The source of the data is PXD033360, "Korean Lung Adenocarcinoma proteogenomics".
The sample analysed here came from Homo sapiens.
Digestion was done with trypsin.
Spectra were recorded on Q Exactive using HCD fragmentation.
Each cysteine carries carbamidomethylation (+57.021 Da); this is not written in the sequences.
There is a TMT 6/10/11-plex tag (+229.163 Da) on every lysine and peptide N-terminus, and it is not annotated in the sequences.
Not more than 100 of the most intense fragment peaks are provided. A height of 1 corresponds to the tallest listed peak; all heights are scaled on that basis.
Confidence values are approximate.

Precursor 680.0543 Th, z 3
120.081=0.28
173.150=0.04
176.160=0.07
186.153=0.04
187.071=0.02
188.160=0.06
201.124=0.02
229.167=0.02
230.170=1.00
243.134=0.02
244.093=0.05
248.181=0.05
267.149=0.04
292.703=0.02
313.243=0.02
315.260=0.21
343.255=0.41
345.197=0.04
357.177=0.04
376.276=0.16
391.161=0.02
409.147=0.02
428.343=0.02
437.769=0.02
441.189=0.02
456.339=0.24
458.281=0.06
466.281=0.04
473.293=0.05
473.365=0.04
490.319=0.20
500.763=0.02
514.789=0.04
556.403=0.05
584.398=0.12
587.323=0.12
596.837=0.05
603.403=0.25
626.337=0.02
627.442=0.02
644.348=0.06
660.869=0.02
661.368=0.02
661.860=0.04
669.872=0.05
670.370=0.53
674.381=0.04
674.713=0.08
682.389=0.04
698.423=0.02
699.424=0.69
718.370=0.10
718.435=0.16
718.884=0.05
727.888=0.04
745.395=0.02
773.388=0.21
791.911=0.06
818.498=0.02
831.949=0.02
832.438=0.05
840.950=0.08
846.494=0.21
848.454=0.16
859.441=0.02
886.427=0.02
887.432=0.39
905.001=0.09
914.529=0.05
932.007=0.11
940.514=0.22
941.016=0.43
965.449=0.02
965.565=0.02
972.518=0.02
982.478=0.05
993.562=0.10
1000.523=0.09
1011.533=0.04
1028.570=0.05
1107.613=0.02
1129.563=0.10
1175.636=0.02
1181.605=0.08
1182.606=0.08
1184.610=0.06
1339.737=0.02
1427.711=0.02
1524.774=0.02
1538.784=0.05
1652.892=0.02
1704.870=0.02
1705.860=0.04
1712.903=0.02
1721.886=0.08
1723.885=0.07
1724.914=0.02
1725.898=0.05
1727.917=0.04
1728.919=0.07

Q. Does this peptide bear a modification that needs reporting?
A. No modifications to list.

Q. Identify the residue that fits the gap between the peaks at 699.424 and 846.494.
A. Gap of 147.070 observed, consistent with residue mass 147.068 for phenylalanine (F).

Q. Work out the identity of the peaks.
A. whole tag (230.170) | b4 (699.424) | y9++ (670.370) | b1 (343.255) | F immonium (120.081) | y3 (603.403) | b2 (456.339) | a1 (315.260) | b5 (846.494) | y2 (490.319) | y4 (718.435) | y12++ (848.454) | y1 (376.276) | b3 (584.398) | b6 (993.562) | parent-NH3+++ isotope (674.713) | y11++ (791.911) | a3 (556.403) | y6-NH3 (914.529) | y10-H2O++ (718.884) | y8++ (596.837) | y7-NH3 (1028.570) | internal QD (244.093) | y2-NH3 (473.293) | y7-NH3++ (514.789) | parent-NH3+++ (674.381) | y10++ (727.888) | internal LQD (357.177) | y9-NH3++ (661.860) | y6++ (466.281) | y9-H2O++ (661.368) | b7 (1107.613) | y9 (1339.737) | a6 (965.565) | b9++ (660.869) | a2 (428.343) | b12++ (831.949) | a5 (818.498) | y8-NH3 (1175.636) | internal QDF (391.161) | y5++ (437.769)

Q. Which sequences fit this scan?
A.
#1 LLQDFFNGRDLNK (99%)

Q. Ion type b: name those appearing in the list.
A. b1, b2, b3, b4, b5, b6, b7, b9 and b12.

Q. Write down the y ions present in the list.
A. y1, y2, y3, y4, y5, y6, y8, y9, y10, y11 and y12.

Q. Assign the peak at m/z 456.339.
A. The peak at m/z 456.339 is b2: the first 2 residues (LL), charge 1+.

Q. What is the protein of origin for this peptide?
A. Heat shock 70 kDa protein 1A (HSPA1A, P0DMV8), residues 349 to 361.